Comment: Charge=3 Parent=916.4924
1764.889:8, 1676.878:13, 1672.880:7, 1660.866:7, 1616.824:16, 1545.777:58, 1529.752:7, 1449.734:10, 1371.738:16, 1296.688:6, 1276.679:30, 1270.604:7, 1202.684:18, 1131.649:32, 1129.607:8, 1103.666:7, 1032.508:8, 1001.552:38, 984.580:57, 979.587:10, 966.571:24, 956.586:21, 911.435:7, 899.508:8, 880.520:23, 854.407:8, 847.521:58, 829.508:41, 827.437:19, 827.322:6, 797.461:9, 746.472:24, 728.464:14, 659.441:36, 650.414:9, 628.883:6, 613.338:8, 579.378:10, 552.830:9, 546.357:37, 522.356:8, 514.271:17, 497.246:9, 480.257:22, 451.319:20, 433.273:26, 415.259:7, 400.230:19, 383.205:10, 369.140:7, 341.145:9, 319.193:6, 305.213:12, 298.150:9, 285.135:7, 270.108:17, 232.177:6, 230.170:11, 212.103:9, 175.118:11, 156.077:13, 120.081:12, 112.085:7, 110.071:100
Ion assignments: 110.07 is immonium H, 120.08 is immonium F, 175.12 is y1, 212.10 is internal NP, 270.11 is internal PGD, 285.14 is internal HF, 305.21 is intact tag, 341.15 is internal APGD, 383.21 is y3-NH3, 400.23 is y3, 433.27 is b1, 497.25 is y4-NH3, 514.27 is y4, 546.36 is b2, 613.34 is y5, 659.44 is b3, 728.46 is b4-H2O, 746.47 is b4, 797.46 is y7, 829.51 is b5-H2O, 847.52 is b5, 956.59 is a6, 966.57 is b6-H2O, 984.58 is b6, 1001.55 is y9, 1129.61 is y10, 1131.65 is b7, 1202.68 is b8, 1276.68 is y11, 1545.78 is y14, 1616.82 is y15
What it could be:
1) (+304.21)-QLISTHFAPGDFQGFALVNPQR - almost certain
PTMs: a TMTpro tag on the N-terminus; Elemental formula: C120[13C]7H192N32[15N]2O34; Precursor error: +1.4 ppm; Share of listed intensity explained: 70%; Backbone bonds with an ion: 16 of 21; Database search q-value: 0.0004; Source protein: Basement membrane-specific heparan sulfate proteoglycan core protein (Hspg2, Q05793); Residues: 1342-1363; Protein's organism: Mus musculus; Order not fixed by the main ion series: P9-D11, G14-F15, A16-L17, P20-Q21

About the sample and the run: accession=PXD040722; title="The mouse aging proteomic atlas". The sample analysed here came from Mus musculus. The sample: strain: C57BL/6J; genotype: wild type; mixed in run: ages 6, 15, 24 and 30 months. The digest was prepared with trypsin. Note that the instrument was Orbitrap Fusion Lumos.